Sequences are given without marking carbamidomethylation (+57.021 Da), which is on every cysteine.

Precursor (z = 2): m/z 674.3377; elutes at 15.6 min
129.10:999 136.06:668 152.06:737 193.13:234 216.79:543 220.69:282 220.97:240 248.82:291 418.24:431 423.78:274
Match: KLNTM[+15.9949]NPDDRK
ID confidence: about even
Observed mass: 1346.661 Da
Ion assignments: 129.10 is y1-H2O, 418.24 is y3

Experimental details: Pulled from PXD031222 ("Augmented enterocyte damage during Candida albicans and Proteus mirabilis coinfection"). Species in the dataset: Candida albicans and Proteus mirabilis HI4320. Experimental condition: strain: HI4320; medium: KBM cell culture medium; treatment: none (unconditioned medium); time: 5 h. The enzyme used for digestion was trypsin. Instrument: Q Exactive HF.